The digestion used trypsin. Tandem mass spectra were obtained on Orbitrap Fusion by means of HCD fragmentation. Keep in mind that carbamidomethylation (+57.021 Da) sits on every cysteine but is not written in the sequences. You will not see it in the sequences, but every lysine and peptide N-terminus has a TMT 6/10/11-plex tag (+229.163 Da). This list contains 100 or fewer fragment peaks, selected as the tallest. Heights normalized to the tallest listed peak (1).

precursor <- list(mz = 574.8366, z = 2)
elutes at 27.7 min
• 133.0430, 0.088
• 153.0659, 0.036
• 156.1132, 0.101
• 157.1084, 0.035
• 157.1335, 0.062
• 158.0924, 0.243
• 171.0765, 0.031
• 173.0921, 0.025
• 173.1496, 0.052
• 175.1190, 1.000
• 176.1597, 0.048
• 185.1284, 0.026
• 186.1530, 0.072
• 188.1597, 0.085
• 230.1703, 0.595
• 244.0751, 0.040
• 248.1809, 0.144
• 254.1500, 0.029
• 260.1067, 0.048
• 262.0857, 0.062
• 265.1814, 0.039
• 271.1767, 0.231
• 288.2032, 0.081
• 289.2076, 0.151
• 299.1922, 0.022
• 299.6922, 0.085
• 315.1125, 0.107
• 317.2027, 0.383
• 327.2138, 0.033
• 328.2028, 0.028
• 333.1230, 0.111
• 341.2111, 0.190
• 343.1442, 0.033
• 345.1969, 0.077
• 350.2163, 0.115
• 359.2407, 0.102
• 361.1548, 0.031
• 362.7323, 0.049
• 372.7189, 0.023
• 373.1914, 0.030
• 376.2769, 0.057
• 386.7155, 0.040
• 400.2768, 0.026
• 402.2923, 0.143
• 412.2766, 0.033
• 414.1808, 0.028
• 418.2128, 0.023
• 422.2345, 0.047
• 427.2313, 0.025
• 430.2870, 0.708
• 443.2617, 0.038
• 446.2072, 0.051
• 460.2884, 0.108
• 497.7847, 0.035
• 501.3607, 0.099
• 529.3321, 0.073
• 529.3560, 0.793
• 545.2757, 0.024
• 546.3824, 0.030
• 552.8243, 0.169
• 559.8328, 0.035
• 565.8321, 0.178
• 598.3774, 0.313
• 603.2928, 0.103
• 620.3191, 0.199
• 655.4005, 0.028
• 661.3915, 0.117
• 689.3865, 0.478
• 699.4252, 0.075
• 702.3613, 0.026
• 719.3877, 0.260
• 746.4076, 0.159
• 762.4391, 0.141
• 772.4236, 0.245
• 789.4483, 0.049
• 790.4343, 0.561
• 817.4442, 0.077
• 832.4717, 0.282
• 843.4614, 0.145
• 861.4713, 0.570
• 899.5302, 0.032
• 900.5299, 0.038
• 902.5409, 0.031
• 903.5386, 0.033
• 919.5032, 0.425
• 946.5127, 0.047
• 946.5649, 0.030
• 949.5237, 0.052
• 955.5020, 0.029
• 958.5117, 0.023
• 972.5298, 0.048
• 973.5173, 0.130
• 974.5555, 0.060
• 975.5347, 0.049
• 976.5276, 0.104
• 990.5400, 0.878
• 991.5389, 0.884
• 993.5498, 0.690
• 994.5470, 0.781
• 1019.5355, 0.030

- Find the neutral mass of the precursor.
  The m/z less the proton mass (1.00728), all multiplied by 2, is 1147.659 Da.

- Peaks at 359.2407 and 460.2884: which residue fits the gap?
  Difference 101.0477, in line with threonine (T) (residue mass 101.0477).

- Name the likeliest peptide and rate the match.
  SLVCTALR 0.99

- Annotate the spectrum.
  133.0430 is imm(C(cam)); 157.1084 is y(1)-18; 157.1335 is AL-28 internal; 158.0924 is y(1)-17; 173.0921 is TA internal; 175.1190 is y(1); 185.1284 is AL internal; 230.1703 is intact tag; 244.0751 is CT-18 internal; 260.1067 is VC internal; 262.0857 is CT internal; 271.1767 is y(2)-17; 288.2032 is y(2); 289.2076 is a(1); 315.1125 is CTA-18 internal; 317.2027 is b(1); 333.1230 is CTA internal; 343.1442 is VCT-18 internal; 359.2407 is y(3); 361.1548 is VCT internal; 373.1914 is LVC internal; 402.2923 is a(2); 412.2766 is b(2)-18; 430.2870 is b(2); 443.2617 is y(4)-17; 446.2072 is CTAL internal; 460.2884 is y(4); 501.3607 is a(3); 529.3560 is b(3); 565.8321 is parent-18^2; 603.2928 is y(5)-17; 620.3191 is y(5); 661.3915 is a(4); 689.3865 is b(4); 702.3613 is y(6)-17; 719.3877 is y(6); 762.4391 is a(5); 772.4236 is b(5)-18; 790.4343 is b(5); 832.4717 is y(7); 843.4614 is b(6)-18; 861.4713 is b(6); 946.5649 is a(7); 974.5555 is b(7)

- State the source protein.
  Fibroblast growth factor (Acidic) intracellular binding protein, isoform CRA_d (Fibp, A6HZ60), residues 259 to 266.

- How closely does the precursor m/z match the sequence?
  The expected m/z is 574.8366, making the error 0.0 ppm.

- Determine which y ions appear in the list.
  y1, y2, y3, y4, y5, y6 and y7.